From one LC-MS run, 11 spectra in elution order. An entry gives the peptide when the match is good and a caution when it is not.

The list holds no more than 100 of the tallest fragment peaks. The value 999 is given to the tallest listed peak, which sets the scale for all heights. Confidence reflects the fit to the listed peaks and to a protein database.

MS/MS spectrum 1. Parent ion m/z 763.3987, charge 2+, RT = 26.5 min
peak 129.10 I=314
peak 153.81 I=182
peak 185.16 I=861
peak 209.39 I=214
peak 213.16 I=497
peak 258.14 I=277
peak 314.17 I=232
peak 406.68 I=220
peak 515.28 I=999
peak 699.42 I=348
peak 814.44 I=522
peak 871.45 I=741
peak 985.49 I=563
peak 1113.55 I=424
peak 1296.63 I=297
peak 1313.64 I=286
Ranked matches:
  VIAEGANGPTTPAAEK | highly likely
Error: +2.9 ppm | Residues the ladder does not order: V1-I2, A3-E4, G5-A6, P9-T11, P12-K16
Fragment ions: 129.10 is y1-H2O+; 185.16 is a2+; 213.16 is b2+; 258.14 is y2-H2O+; 314.17 is int. IAE; 515.28 is y5+; 814.44 is y8+; 871.45 is y9+; 985.49 is y10+; 1113.55 is y12+; 1296.63 is y14-NH3+; 1313.64 is y14+

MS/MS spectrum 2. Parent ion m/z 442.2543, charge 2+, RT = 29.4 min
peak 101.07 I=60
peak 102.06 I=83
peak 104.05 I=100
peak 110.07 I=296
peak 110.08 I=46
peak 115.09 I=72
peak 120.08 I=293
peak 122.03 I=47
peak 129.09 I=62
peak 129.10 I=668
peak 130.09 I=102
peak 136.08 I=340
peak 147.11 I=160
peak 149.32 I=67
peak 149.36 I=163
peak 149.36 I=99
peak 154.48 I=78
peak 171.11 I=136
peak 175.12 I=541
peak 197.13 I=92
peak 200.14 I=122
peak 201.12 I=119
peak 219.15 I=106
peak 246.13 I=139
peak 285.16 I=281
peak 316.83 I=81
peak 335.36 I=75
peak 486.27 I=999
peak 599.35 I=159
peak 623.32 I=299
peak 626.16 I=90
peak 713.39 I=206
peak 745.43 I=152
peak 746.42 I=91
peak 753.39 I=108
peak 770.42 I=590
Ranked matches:
  IGNLHTTK | highly likely
Error: +2.0 ppm | Residues the ladder does not order: H5-T7
Fragment ions: 110.07 is imm(H); 129.10 is y1-H2O+; 130.09 is y1-NH3+; 147.11 is y1+; 171.11 is b2+; 285.16 is b3+; 486.27 is y4+; 599.35 is y5+; 713.39 is y6+; 753.39 is y7-NH3+; 770.42 is y7+

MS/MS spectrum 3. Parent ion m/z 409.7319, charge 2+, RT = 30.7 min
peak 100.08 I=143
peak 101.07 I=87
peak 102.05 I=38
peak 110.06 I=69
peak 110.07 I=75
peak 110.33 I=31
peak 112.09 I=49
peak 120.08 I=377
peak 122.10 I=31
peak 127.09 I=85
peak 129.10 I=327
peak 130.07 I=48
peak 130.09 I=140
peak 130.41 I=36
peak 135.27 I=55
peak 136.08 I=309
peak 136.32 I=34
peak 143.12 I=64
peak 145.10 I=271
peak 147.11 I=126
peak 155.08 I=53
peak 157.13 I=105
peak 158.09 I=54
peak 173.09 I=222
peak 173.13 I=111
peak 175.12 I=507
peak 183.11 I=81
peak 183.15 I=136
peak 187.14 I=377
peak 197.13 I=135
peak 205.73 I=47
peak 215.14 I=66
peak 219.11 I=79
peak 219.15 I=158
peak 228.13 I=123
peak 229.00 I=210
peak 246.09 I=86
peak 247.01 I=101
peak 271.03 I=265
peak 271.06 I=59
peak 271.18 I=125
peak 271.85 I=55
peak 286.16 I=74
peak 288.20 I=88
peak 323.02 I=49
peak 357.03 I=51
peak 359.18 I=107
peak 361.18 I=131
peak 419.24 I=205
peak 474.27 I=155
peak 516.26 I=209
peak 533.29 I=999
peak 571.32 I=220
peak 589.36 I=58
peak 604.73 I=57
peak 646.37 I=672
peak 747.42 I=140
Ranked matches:
  ATINMLR | almost certain
Error: +1.5 ppm | Residues the ladder does not order: none
Fragment ions: 112.09 is imm(R-NH3); 145.10 is a2+; 155.08 is b2-H2O+; 158.09 is y1-NH3+; 173.09 is b2+; 175.12 is y1+; 187.14 is int. TI-CO; 197.13 is int. TI-H2O; 215.14 is int. TI; 228.13 is int. IN; 246.09 is int. NM; 271.18 is y2-NH3+; 288.20 is y2+; 359.18 is int. INM; 419.24 is y3+; 516.26 is y4-NH3+; 533.29 is y4+; 646.37 is y5+; 747.42 is y6+

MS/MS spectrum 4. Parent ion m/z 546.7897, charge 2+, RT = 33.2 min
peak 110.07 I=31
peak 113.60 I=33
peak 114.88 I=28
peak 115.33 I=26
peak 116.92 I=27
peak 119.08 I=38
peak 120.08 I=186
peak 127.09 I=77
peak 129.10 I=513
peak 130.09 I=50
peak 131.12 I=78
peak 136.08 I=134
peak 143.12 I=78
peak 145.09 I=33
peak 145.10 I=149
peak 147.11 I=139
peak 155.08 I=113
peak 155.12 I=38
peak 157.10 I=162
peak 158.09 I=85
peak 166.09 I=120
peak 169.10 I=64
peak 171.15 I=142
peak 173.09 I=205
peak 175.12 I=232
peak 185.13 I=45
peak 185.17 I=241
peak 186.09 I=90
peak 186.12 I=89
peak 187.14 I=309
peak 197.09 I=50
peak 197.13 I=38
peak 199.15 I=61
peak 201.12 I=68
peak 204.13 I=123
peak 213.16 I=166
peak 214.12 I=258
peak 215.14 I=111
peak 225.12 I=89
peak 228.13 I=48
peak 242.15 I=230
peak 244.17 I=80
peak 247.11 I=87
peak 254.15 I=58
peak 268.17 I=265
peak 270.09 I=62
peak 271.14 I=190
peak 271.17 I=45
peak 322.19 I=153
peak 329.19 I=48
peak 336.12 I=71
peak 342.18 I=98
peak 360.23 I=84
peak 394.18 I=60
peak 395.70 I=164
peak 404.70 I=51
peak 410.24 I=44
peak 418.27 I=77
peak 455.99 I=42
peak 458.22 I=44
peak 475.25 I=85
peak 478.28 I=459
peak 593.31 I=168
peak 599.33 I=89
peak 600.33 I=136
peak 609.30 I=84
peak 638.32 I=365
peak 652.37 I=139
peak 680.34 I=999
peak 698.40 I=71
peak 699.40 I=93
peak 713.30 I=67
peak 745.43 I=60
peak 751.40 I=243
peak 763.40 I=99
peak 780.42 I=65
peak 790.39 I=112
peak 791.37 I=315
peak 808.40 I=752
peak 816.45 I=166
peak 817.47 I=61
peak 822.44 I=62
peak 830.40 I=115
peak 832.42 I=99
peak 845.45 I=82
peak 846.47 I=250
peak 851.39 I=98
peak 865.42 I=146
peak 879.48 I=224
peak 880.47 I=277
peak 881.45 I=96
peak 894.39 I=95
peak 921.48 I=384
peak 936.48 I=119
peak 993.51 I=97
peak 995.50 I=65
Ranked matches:
  GVNAIYDGVGK | almost certain
Error: +3.4 ppm | Residues the ladder does not order: G1-V2, G8-V9
Fragment ions: 129.10 is a2+; 130.09 is y1-NH3+; 136.08 is imm(Y); 147.11 is y1+; 157.10 is b2+; 186.12 is y2-H2O+; 204.13 is y2+; 271.14 is b3+; 342.18 is b4+; 360.23 is y4+; 475.25 is y5+; 638.32 is y6+; 751.40 is y7+; 822.44 is y8+; 936.48 is y9+

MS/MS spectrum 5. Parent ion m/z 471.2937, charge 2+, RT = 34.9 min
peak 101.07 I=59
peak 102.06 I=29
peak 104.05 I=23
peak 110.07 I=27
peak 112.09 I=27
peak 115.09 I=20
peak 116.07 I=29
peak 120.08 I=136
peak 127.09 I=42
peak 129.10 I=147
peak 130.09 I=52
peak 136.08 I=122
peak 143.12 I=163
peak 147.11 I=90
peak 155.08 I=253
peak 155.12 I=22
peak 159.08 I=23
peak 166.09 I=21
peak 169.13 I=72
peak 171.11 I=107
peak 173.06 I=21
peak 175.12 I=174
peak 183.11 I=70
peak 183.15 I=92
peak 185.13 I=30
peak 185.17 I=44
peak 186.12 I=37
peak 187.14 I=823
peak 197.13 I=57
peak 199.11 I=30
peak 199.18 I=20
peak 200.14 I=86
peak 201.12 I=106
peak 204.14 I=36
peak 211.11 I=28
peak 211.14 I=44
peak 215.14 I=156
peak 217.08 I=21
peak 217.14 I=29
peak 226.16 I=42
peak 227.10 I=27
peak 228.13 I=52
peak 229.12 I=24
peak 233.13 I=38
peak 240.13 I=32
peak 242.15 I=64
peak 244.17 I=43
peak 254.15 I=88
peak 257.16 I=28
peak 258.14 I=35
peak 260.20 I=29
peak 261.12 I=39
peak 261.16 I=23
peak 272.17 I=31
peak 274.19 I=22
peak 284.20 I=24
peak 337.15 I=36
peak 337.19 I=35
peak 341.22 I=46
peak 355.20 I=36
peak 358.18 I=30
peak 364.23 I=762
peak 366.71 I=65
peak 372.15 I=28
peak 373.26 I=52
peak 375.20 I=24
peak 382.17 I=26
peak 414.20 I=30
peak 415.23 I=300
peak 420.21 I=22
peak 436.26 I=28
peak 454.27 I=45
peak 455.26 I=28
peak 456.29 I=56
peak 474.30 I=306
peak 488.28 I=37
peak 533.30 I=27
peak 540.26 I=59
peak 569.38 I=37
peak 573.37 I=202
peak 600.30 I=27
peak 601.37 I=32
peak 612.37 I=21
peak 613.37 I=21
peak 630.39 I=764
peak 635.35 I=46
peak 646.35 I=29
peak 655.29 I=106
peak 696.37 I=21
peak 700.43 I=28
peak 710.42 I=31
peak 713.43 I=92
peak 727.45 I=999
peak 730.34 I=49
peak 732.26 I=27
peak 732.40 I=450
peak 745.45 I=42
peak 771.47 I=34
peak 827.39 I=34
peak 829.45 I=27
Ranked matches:
  GIAVIINNK | highly likely
Error: +2.4 ppm | Residues the ladder does not order: G1-I2
Fragment ions: 129.10 is y1-H2O+; 130.09 is y1-NH3+; 143.12 is a2+; 147.11 is y1+; 171.11 is b2+; 242.15 is b3+; 261.16 is y2+; 341.22 is b4+; 358.18 is y3-NH3+; 375.20 is y3+; 488.28 is y4+; 601.37 is y5+; 700.43 is y6+; 771.47 is y7+

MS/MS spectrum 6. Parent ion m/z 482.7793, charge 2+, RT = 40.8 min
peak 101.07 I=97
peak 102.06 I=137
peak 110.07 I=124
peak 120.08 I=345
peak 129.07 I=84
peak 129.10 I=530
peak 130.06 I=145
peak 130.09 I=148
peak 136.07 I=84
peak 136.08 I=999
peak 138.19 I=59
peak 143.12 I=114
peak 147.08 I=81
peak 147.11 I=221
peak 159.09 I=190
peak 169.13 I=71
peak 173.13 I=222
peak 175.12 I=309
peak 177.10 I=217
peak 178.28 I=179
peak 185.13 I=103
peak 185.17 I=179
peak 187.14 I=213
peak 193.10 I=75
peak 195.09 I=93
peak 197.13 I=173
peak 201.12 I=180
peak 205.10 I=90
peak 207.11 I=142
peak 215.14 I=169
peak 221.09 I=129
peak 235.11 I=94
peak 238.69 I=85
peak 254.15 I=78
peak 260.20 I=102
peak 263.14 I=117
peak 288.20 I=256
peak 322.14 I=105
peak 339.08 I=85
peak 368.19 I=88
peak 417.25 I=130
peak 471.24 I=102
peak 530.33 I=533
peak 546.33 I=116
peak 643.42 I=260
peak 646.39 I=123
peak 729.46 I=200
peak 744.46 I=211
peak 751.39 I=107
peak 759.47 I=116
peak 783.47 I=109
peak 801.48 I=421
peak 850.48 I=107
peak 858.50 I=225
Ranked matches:
  YGTILEIR | almost certain
Error: +5.3 ppm | Residues the ladder does not order: none
Fragment ions: 102.06 is imm(E); 136.08 is imm(Y); 175.12 is y1+; 193.10 is a2+; 221.09 is b2+; 288.20 is y2+; 322.14 is b3+; 417.25 is y3+; 530.33 is y4+; 643.42 is y5+; 744.46 is y6+; 783.47 is y7-H2O+; 801.48 is y7+

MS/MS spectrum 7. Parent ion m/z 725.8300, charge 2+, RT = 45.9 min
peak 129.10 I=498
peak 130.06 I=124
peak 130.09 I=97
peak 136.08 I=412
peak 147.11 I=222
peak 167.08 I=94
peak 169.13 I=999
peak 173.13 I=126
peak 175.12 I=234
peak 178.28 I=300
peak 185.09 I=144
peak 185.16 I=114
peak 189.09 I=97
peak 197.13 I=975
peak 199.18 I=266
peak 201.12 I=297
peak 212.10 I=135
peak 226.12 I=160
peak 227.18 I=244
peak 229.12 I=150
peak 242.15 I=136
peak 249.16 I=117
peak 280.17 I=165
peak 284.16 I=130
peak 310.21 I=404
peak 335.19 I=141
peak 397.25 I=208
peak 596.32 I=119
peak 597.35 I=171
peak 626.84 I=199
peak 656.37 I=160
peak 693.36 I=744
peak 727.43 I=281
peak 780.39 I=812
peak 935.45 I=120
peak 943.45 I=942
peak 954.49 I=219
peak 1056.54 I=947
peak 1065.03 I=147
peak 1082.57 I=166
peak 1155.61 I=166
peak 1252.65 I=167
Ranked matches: no peptide assigned

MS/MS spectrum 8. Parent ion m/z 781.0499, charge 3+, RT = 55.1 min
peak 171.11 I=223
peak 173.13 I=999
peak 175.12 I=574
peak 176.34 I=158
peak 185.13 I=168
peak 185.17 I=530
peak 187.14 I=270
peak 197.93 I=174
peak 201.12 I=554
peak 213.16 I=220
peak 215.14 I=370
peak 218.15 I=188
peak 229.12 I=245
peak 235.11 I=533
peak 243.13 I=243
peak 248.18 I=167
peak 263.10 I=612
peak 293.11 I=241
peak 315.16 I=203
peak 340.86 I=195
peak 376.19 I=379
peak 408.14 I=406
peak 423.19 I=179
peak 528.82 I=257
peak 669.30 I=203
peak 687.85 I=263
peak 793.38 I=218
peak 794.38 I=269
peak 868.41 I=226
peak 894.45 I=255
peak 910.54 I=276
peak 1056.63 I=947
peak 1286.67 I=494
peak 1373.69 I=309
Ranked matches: unknown

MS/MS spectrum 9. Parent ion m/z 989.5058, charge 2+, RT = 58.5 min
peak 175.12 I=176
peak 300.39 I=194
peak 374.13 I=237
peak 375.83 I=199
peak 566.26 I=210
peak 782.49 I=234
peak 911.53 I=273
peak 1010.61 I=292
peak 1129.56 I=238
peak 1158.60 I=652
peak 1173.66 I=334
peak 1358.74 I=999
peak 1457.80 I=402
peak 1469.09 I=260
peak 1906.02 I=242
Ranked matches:
  SGNDFVGQYVELGPVQLR | highly likely
Error: +0.7 ppm | Residues the ladder does not order: S1-D4, G7-Q8, L12-L17
Fragment ions: 175.12 is y1+; 374.13 is b4+; 782.49 is y7+; 911.53 is y8+; 1010.61 is y9+; 1173.66 is y10+; 1358.74 is y12+; 1457.80 is y13+

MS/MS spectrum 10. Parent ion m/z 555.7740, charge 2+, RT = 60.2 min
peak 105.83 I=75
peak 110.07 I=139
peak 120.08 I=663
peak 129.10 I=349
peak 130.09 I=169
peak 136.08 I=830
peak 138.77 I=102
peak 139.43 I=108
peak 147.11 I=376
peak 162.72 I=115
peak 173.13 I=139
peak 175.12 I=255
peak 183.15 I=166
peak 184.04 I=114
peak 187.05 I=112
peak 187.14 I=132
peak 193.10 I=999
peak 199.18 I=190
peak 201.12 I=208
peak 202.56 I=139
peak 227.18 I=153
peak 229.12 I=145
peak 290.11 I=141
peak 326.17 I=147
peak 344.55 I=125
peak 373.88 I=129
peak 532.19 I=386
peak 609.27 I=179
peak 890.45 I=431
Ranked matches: unknown

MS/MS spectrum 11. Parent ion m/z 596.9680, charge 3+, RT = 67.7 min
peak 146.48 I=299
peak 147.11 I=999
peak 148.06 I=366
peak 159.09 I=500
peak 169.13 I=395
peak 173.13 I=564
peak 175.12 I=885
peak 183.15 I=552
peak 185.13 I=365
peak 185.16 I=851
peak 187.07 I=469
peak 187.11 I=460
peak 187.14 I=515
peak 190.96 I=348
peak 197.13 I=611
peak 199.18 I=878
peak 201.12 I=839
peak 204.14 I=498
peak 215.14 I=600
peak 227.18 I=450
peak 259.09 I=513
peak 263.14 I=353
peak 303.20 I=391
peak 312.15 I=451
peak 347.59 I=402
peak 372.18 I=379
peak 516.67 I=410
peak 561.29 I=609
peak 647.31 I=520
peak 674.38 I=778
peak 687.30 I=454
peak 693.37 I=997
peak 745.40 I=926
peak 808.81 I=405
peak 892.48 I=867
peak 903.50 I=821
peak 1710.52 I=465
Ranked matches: not identified

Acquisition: Digestion was done with trypsin. For these measurements the instrument was Orbitrap Fusion Lumos.